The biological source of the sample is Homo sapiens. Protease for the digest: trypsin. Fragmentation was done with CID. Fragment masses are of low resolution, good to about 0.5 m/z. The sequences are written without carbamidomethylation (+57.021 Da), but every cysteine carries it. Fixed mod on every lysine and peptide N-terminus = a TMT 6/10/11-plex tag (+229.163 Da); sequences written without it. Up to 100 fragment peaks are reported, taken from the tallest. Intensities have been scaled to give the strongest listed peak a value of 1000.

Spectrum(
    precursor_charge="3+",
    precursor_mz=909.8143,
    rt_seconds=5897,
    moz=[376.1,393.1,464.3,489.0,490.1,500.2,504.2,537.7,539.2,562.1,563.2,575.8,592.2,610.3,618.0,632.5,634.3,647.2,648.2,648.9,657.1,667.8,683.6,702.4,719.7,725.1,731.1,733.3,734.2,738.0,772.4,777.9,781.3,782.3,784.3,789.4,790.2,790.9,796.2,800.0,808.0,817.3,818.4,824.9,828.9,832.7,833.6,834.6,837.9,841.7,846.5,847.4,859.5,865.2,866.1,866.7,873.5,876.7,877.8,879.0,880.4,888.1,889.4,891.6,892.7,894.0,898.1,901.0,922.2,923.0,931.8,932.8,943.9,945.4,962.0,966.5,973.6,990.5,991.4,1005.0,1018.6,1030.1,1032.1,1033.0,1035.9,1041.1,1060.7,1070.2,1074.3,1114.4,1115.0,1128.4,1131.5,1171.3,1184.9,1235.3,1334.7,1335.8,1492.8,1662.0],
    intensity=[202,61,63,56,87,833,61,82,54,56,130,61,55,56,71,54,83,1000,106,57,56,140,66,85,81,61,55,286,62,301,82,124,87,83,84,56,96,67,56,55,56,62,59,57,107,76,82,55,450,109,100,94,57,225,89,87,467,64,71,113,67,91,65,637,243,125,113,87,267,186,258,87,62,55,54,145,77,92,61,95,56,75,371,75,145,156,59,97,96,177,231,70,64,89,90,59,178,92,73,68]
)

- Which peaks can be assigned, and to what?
  647.2 [y5] | 500.2 [y4] | 837.9 [b15-H2O^2] | 1032.1 [b19-H2O^2] | 738.0 [b13-H2O^2] | 733.3 [b5] | 922.2 [y8] | 931.8 [b17^2] | 1115.0 [b20^2] | 865.2 [y7] | 923.0 [y8 isotope] | 1334.7 [b11] | 1041.1 [b19^2] | 966.5 [b18-H2O^2] | 563.2 [b3] | 648.2 [y5 isotope] | 790.2 [b6 or b14^2] | 1335.8 [b11 isotope] | 990.5 [b8] | 866.1 [y7 isotope] | 702.4 [b12-H2O^2] | 634.3 [b4] | 772.4 [b6-H2O] | 1492.8 [b13] | 1131.5 [y10-NH3] | 464.3 [b2] | 734.2 [b5 isotope] | 393.1 [b1] | 991.4 [b8 isotope] | 789.4 [y15^2]

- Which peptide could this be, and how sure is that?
  YAVAVGSLCALSASLLGSMFPMPR - 0.99